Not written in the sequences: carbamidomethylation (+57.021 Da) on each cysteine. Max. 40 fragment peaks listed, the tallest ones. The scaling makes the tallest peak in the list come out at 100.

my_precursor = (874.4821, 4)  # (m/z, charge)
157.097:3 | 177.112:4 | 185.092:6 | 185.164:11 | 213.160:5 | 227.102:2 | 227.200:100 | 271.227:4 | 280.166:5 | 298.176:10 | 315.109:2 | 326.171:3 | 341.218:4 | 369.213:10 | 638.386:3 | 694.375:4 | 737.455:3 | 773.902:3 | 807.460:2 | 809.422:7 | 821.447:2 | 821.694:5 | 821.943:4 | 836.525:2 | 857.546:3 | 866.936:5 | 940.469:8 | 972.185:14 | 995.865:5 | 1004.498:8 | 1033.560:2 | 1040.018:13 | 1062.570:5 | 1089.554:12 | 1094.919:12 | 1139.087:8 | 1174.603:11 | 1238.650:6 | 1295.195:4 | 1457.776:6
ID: VLPSIAPEVLKAVVAQFDAGELITQREMVSQR
Confidence in the match: 99%
Modifications: none | Theoretical neutral mass: 3493.8967 Da | Precursor error: +0.7 ppm | Matched intensity: 63% | Bond coverage: 17 of 31
Fragment annotation: {"773.902": "y13 2+", "809.422": "y14 2+ +A", "866.936": "y15 2+ +D", "940.469": "y16 2+ +F", "1004.498": "y17 2+ +Q", "1040.018": "y18 2+ +A", "1089.554": "y19 2+ +V", "1139.087": "y20 2+ +V", "1174.603": "y21 2+ +A", "1238.650": "y22 2+ +K", "1295.195": "y23 2+ +L", "1457.776": "y26 2+ +PEV", "972.185": "y26 3+", "995.865": "y27 3+ +A", "1033.560": "y28 3+ +I", "1062.570": "y29 3+ +S", "1094.919": "y30 3+ +P", "821.447": "y30 4+", "213.160": "b2 +VL", "807.460": "b8", "185.164": "a2", "157.097": "internal PS-CO", "185.092": "internal PS", "227.102": "internal PE", "280.166": "internal LPS-H2O", "298.176": "internal LPS", "326.171": "internal PEV", "341.218": "internal AVVA", "369.213": "internal PSIA", "638.386": "internal PEVLKA", "821.694": "y30 4+ M+1", "821.943": "y30 4+ M+2"}

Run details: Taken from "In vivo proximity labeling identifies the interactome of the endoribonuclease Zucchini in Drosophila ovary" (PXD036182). The material is from Drosophila melanogaster. Conditions of this sample: material: ovary; extract: streptavidin-enriched biotinylated peptides. Protein digestion was performed with trypsin. Instrument used: Orbitrap Eclipse. Fragmentation used: HCD.